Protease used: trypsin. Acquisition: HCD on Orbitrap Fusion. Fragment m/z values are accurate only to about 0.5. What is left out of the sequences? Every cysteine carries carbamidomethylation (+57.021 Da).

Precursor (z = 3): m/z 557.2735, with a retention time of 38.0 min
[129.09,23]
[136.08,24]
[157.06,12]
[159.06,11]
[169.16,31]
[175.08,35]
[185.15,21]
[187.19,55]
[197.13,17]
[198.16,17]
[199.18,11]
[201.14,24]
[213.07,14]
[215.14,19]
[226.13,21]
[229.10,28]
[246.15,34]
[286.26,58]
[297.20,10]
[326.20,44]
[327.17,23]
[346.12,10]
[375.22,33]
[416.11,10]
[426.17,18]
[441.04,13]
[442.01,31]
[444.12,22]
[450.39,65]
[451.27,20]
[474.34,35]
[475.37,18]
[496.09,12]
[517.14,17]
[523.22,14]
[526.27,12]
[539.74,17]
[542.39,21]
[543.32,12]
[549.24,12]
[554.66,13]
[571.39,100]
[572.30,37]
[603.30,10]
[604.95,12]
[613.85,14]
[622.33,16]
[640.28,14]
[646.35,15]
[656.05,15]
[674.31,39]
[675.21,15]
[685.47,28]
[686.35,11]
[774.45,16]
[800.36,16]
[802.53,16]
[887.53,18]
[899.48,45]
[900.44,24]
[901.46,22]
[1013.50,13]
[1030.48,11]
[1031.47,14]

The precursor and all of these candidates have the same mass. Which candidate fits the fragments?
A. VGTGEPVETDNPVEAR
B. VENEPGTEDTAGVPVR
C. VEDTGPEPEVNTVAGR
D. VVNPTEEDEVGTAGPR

A, that is, VGTGEPVETDNPVEAR. Matched b and y ion counts: 15 for A, 3 for B, 3 for C and 7 for D.

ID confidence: 0.99
Peak assignments: 175.08 = y1 | 246.15 = y2 | 375.22 = y3 | 474.34 = y4 | 571.39 = y5 | 286.26 = y5^2 | 685.47 = y6 | 800.36 = y7 | 1030.48 = y9 | 613.85 = y11^2 | 444.12 = b5 | 640.28 = b7 | 297.20 = b4-H2O | 426.17 = b5-H2O | 523.22 = b6-H2O | 622.33 = b7-H2O | 129.09 = a2 | 157.06 = b2 or y1-H2O | 572.30 = y5 iso1 | 686.35 = y6 iso1